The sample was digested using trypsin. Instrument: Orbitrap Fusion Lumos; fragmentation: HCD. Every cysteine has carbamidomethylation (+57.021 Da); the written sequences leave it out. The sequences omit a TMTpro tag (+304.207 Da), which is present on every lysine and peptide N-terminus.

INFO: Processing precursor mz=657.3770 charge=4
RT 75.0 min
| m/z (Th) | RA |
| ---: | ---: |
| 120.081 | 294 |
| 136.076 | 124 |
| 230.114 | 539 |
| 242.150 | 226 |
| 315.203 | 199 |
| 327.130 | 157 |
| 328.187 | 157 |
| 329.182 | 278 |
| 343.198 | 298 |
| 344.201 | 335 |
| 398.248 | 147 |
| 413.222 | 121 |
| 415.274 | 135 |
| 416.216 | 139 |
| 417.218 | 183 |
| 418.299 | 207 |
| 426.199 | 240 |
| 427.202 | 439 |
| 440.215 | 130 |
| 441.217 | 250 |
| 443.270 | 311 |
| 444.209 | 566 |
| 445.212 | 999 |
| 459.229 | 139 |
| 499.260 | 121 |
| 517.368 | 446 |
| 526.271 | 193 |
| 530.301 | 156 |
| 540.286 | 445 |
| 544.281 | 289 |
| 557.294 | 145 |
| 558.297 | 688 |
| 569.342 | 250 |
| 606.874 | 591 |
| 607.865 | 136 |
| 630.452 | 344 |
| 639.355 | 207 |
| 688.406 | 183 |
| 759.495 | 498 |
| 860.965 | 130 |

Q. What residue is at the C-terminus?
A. Arginine [R].

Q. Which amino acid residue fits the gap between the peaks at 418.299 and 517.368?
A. Observed 99.069, residue mass 99.068, matched to valine (V).

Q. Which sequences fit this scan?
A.
  LVIEFSEEYPNKPPTVR - secure, 99%

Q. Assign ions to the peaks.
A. 120.081 = imm. F; 136.076 = imm. Y; 418.299 = b1; 517.368 = b2; 569.342 = y5; 606.874 = y8^2; 630.452 = b3; 688.406 = y9^2; 759.495 = b4; 860.965 = y12^2

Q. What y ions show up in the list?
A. y5, y8, y9 and y12.